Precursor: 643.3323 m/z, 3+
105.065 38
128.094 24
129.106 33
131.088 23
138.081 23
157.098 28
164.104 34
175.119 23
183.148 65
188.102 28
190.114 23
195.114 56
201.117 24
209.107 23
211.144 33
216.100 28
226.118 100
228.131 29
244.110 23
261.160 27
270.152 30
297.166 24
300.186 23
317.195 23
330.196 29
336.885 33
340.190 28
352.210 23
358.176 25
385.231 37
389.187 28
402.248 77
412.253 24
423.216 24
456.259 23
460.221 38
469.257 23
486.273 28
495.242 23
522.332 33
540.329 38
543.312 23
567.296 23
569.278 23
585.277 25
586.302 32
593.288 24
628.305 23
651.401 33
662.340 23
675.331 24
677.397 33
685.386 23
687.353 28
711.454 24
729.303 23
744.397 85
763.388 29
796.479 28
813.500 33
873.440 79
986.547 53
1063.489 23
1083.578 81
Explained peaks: 175.119 [y1 +R]; 402.248 [y3 +NI]; 744.397 [y6 +VQD]; 873.440 [y7 +E]; 1083.578 [y9 +PL]; 216.100 [b2 +SQ]; 628.305 [y5-NH3]; 188.102 [a2]; 460.221 [internal PQYA]
Likeliest peptide: SQPQYAAVPLEVQDNIR
Est. probability: 90%
PTMs: none; Calculated mass: 1926.9799 Da; Intensity explained: 22%; Backbone bonds with an ion: 6 of 16; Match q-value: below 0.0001; Measured neutral mass: 1926.975 Da; Residues the ladder does not order: S1-Q2, P3-V8, P9-L10, V12-D14, N15-I16

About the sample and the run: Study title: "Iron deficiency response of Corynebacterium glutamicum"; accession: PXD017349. This sample is of Corynebacterium glutamicum ATCC 13032 origin. The sample: strain: ATCC 13032; genotype: wild type; material: cells; medium: glucose minimal medium; time: late exponential phase; treatment: regular iron; dose: 36 µM iron. Protein digestion was performed with trypsin. Acquisition was done on TripleTOF 6600.